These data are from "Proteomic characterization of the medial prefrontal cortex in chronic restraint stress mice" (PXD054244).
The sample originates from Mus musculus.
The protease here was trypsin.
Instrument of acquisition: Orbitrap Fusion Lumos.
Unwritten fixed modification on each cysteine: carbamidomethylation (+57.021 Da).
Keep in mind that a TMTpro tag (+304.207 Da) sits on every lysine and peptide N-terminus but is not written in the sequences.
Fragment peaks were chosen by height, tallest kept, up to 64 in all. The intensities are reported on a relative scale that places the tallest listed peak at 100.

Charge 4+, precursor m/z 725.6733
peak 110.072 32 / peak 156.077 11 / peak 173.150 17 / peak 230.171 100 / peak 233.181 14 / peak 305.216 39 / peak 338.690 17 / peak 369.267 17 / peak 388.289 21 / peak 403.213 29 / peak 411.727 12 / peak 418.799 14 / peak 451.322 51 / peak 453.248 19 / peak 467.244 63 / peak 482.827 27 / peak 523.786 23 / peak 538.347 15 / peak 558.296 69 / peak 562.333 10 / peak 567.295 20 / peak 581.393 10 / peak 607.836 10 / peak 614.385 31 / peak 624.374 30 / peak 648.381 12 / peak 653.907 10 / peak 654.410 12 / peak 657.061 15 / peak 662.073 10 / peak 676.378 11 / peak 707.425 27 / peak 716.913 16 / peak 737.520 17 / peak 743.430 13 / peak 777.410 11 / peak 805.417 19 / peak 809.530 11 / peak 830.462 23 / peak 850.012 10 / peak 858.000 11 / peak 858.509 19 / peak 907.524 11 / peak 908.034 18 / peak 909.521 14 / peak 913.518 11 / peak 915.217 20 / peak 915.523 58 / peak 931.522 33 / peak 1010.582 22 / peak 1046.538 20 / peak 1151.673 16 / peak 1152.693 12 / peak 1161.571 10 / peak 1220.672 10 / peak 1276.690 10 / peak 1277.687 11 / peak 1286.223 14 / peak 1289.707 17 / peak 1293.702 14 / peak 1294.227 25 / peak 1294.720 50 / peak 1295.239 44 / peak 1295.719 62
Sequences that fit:
#1 KVQINDKDDTSEYK (prob. 99%)
PTMs: only the fixed ones; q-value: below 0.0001; Residues the ladder does not order: I4-D6
Fragment matches:
451.322  y1
305.216  tag ion
931.522  y5
614.385  y2
482.827  b3^2
830.462  y4
1046.538  y6
737.520  b1
369.267  b1^2
657.061  b9^3
418.799  b2^2
743.430  y3
654.410  b6^2+i
1161.571  y7
653.907  b6^2